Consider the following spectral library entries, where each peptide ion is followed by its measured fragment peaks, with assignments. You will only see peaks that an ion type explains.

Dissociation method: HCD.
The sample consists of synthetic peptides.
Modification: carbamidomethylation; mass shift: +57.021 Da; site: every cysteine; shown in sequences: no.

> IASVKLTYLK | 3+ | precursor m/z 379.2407
129.102=1.00 [y1-H2O];
130.086=0.44 [y1-NH3];
130.104=0.07 [y1-H2O 13C];
131.081=0.06 [internal AS-CO];
136.076=0.20 [imm Y];
147.113=0.59 [y1];
157.134=0.29 [a2];
159.077=0.11 [internal AS];
159.113=0.41 [internal SV-CO];
185.128=0.15 [b2];
187.107=0.06 [internal SV];
228.171=0.09 [internal VK];
237.123=0.04 [internal TY-CO];
242.185=0.06 [y2-H2O];
260.197=0.26 [y2];
265.118=0.10 [internal TY];
374.734=0.08 [y6-NH3++];
383.247=0.13 [y6++];
423.259=0.15 [y3];
428.284=0.05 [internal SVKL];
432.780=0.04 [y7++];
476.298=0.17 [y8++];
481.315=0.08 [b5-H2O];
491.290=0.05 [internal LTYL];
499.324=0.09 [b5];
502.808=0.05 [y9-H2O++];
503.301=0.04 [y9-NH3++];
506.298=0.09 [y4-H2O];
511.817=0.16 [y9++];
524.309=0.29 [y4];
619.382=0.14 [y5-H2O];
637.393=0.44 [y5];
747.476=0.04 [y6-H2O];
765.487=0.42 [y6];
864.558=0.09 [y7]
Posterior probability: 99%

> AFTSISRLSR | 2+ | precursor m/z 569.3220
112.086=0.15 [imm R-NH3];
120.081=0.90 [imm F];
173.127=0.08 [internal SI-CO];
175.119=0.59 [y1];
191.118=1.00 [a2];
192.119=0.08 [a2 13C];
201.122=0.08 [internal SI];
219.112=0.66 [b2];
231.110=0.07 [internal FT-H2O];
245.127=0.16 [y2-NH3];
249.123=0.08 [internal FT];
262.150=0.07 [y2];
302.147=0.10 [b3-H2O];
320.161=0.18 [b3];
375.234=0.11 [y3];
389.180=0.16 [b4-H2O];
409.745=0.09 [y7++];
451.758=0.11 [y8-NH3++];
460.268=0.18 [y8++];
533.803=0.16 [y9++];
560.317=0.60 [p-H2O++];
601.342=0.56 [y5-NH3];
714.432=0.28 [y6-NH3];
801.460=0.56 [y7-NH3];
902.505=0.62 [y8-NH3];
919.530=0.14 [y8];
935.532=0.13 [a9];
963.520=0.20 [b9]
Posterior probability: 99%

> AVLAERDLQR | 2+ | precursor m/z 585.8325
112.087=0.06 [imm R-NH3];
143.118=0.50 [a2];
157.133=0.04 [internal LA-CO];
158.093=0.06 [y1-NH3];
171.113=0.49 [b2];
175.119=0.73 [y1];
185.128=0.07 [internal LA];
284.197=0.23 [b3];
286.151=0.06 [y2-NH3];
303.178=0.07 [y2];
344.199=0.42 [y5++];
355.235=0.06 [b4];
416.262=1.00 [y3];
435.729=0.03 [y7-NH3++];
444.237=0.07 [y7++];
492.266=0.21 [y8-NH3++];
500.781=0.16 [y8++];
531.289=0.16 [y4];
576.833=0.20 [p-H2O++];
640.372=0.06 [b6];
670.364=0.11 [y5-NH3];
755.404=0.80 [b7];
799.408=0.26 [y6-NH3];
840.492=0.03 [a8];
868.486=0.11 [b8];
870.443=0.56 [y7-NH3];
968.548=0.11 [a9];
983.530=0.44 [y8-NH3];
996.548=0.41 [b9]
Posterior probability: 99%

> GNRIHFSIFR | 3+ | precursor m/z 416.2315
110.071=0.46 [imm H];
112.086=0.04 [imm R-NH3];
120.081=1.00 [imm F];
158.092=0.09 [y1-NH3];
173.128=0.06 [internal SI-CO];
175.119=0.41 [y1];
201.123=0.08 [internal SI];
207.113=0.07 [internal FS-CO];
223.156=0.09 [internal IH-CO];
233.165=0.06 [internal IF-CO];
235.108=0.07 [internal FS];
251.150=0.21 [internal IH];
257.139=0.06 [internal HF-CO];
261.159=0.06 [internal IF];
285.134=0.07 [internal HF];
289.661=0.24 [b5++];
305.161=0.25 [y2-NH3];
322.187=0.21 [y2];
328.172=0.31 [b3];
363.196=0.08 [b6++];
403.718=0.05 [y6++];
406.712=0.07 [b7++];
410.229=0.06 [p-H2O+++];
413.262=0.09 [a4];
435.271=0.39 [y3];
441.257=0.14 [b4];
504.287=0.05 [y4-H2O];
505.279=0.04 [y4-NH3];
522.303=0.85 [y4];
550.320=0.14 [a5];
561.291=0.05 [b5-NH3];
578.315=0.41 [b5];
651.361=0.06 [y5-H2O];
669.372=0.43 [y5]
Posterior probability: 99%

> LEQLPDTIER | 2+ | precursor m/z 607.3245
175.119=0.04 [y1];
213.087=0.01 [internal PD];
214.155=0.07 [internal QL-CO];
215.139=0.16 [a2];
230.113=0.02 [internal EQ-CO];
240.098=0.03 [internal EQ-H2O];
242.150=0.04 [internal QL];
243.134=0.16 [b2];
258.109=0.05 [internal EQ];
304.161=0.02 [y2];
343.197=0.01 [a3];
353.182=0.03 [b3-H2O];
356.686=0.02 [y6-H2O++];
365.690=0.13 [y6++];
371.192=0.34 [b3];
417.245=0.01 [y3];
456.281=0.02 [a4];
477.256=0.05 [y8-H2O++];
484.277=0.03 [b4];
518.294=0.13 [y4];
633.320=0.04 [y5];
712.364=0.01 [y6-H2O];
713.348=0.02 [y6-NH3];
730.373=1.00 [y6];
843.457=0.19 [y7];
953.506=0.02 [y8-H2O];
954.492=0.05 [y8-NH3];
971.516=0.17 [y8];
1100.558=0.02 [y9]
Posterior probability: 99%

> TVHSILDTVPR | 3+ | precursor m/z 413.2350
110.071=0.05 [imm H];
136.590=0.03 [y2++];
173.129=0.17 [a2];
175.119=0.15 [y1];
189.087=0.03 [internal DT-CO];
201.123=0.07 [b2];
207.088=0.03 [internal HS-H2O];
217.082=0.03 [internal DT];
225.098=0.04 [internal HS];
229.118=0.05 [internal LD];
236.648=0.02 [y4++];
254.161=0.02 [y2-H2O];
255.145=0.12 [y2-NH3];
269.653=0.02 [b5++];
272.172=1.00 [y2];
285.156=0.04 [y5-H2O++];
310.186=0.02 [a3];
317.190=0.05 [b6-H2O++];
320.172=0.04 [b3-H2O];
338.182=0.16 [b3];
341.698=0.03 [y6-H2O++];
371.240=0.21 [y3];
374.704=0.02 [b7-H2O++];
383.709=0.03 [b7++];
397.218=0.02 [a4];
407.201=0.13 [b4-H2O];
425.215=0.19 [b4];
434.232=0.03 [b8++];
451.267=0.02 [internal HSIL];
472.288=0.47 [y4];
520.288=0.37 [b5-H2O];
538.299=0.19 [b5];
569.305=0.16 [y5-H2O];
587.315=0.54 [y5];
633.372=0.03 [b6-H2O];
651.383=0.07 [b6];
682.389=0.03 [y6-H2O];
700.400=0.04 [y6];
766.410=0.10 [b7];
849.448=0.08 [b8-H2O];
867.458=0.06 [b8]
Posterior probability: 99%